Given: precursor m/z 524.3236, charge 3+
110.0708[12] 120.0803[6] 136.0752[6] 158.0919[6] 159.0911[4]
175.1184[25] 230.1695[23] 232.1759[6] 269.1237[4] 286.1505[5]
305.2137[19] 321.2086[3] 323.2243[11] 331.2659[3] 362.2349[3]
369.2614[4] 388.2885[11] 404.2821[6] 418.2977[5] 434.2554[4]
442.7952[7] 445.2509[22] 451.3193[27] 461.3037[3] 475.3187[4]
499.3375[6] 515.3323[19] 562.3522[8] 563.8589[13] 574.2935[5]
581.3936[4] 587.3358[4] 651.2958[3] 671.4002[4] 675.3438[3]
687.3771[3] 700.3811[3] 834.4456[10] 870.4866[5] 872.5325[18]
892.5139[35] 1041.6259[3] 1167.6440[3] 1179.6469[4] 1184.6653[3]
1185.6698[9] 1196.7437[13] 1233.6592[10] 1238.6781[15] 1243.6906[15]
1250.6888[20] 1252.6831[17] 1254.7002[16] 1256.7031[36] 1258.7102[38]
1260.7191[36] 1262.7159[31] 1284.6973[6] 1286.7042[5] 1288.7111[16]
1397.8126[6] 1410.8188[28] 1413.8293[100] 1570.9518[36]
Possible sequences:
  [TMTpro]-K[TMTpro]FIEAAQR 0.90
Modifications: a TMTpro tag on the N-terminus and a TMTpro tag on K1
Formula: C59[13C]14H121N15[15N]4O18
Precursor mass error: +0.1 ppm
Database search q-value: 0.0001
From protein: COP9 signalosome complex subunit 4 (Cops4, O88544)
Organism: Mus musculus
Interpreted peaks:
mz,ion
1570.9518,prec
175.1184,y1
445.2509,y4
305.2137,whole tag
563.8589,b4++
834.4456,y7
442.7952,b2++
499.3375,b3++
120.0803,imm(F)
158.0919,y1-NH3
574.2935,y5
286.1505,y2-NH3
369.2614,b1++
687.3771,y6

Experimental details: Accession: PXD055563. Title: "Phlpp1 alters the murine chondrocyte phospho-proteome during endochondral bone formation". The sample material stems from Mus musculus. The sample: material: chondrocytes; extract: total protein (unenriched); fraction: 04. Cleavage enzyme: trypsin. Run on Orbitrap Fusion Lumos.